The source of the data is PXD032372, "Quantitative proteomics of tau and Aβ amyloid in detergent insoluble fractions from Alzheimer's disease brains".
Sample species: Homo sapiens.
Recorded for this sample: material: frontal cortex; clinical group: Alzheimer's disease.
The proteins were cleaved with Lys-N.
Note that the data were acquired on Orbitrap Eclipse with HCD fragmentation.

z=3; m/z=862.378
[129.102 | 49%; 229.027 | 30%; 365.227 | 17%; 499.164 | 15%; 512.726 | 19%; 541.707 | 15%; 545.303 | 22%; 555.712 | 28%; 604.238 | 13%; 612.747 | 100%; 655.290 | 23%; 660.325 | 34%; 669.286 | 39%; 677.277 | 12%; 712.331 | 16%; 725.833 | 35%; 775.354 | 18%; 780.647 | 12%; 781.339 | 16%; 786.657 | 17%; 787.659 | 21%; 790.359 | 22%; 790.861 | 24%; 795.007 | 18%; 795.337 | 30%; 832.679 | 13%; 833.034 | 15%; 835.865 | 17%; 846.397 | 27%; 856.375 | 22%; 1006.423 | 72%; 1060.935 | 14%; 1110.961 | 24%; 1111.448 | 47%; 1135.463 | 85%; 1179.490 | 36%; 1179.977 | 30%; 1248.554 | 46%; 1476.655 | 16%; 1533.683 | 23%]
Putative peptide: KVHTEC[Carbamidomethyl]C[Carbamidomethyl]HGDLLEC[Carbamidomethyl]ADDRADLA [99%]
Theoretical neutral mass: 2584.1105 Da; Matched intensity: 64%; Bond coverage: 13 of 21; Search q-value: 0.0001; Taxon: Homo sapiens; Order not fixed by the main ion series: K1-V2, T4-C7, R18-A22
Labelled peaks:
y5: 545.303
y6: 660.325
y7: 775.354
y8: 846.397
y9: 1006.423
y10: 1135.463
y11: 1248.554
y13: 1476.655
y14: 1533.683
y15(2+): 835.865
y19(2+): 1110.961
y20(2+): 1179.490
y20(3+): 786.657
b3: 365.227
b10(2+): 612.747
b11(2+): 669.286
b12(2+): 725.833
b13(2+): 790.359
b10-17(2+): 604.238
b13-18(2+): 781.339
precursor-18(3+): 856.375
b13(2+) M+1: 790.861